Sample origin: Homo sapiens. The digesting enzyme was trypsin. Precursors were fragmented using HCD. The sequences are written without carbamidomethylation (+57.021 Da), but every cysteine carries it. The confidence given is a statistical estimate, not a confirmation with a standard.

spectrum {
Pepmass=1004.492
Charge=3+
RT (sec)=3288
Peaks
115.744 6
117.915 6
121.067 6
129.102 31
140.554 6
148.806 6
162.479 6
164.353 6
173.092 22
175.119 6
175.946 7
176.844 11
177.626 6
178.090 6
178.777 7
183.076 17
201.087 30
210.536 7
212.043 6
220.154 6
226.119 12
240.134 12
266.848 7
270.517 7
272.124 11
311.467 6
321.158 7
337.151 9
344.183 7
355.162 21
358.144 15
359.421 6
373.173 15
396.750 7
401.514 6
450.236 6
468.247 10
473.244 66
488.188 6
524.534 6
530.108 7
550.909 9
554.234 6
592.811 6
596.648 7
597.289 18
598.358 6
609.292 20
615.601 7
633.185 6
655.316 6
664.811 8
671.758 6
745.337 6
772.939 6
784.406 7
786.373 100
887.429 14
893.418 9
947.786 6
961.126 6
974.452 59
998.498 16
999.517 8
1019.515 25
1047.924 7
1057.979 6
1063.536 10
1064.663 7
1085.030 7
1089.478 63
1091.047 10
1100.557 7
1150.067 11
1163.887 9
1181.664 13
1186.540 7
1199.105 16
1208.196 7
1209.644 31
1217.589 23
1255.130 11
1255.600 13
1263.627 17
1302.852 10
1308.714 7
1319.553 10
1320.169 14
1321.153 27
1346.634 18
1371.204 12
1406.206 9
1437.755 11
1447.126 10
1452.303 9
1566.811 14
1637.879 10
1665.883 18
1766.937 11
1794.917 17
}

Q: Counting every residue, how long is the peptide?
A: Number of residues: 28.

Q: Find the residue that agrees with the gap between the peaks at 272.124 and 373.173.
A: Observed 101.049, residue mass 101.048, matched to threonine (T).

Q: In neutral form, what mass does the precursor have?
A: 3010.454 Da. Working: subtract the proton mass 1.00728 from the m/z, then multiply by 3.

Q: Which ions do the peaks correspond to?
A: 173.092: a2, 175.119: y1, 183.076: b2-H2O, 201.087: b2, 272.124: b3, 344.183: int. TLE, 355.162: b4-H2O, 358.144: int. PME, 373.173: b4, 468.247: b5-H2O, 473.244: y5, 597.289: b6-H2O, 609.292: y12^2, 664.811: y13-H2O^2, 786.373: y8, 887.429: y9, 893.418: y17-NH3^2, 974.452: y10, 998.498: precursor-H2O^3, 999.517: b9, 1019.515: b18^2, 1085.030: y20^2, 1089.478: y11, 1181.664: a11, 1199.105: y22^2, 1209.644: b11, 1217.589: y12, 1263.627: y23^2, 1320.169: y24^2, 1346.634: y13, 1406.206: y26^2, 1437.755: b13, 1566.811: b14, 1665.883: b15, 1794.917: b16

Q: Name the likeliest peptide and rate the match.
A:
1) EAATLEVERPLPMEVEKN(deam)STPSEPGSGR - near certain, 99%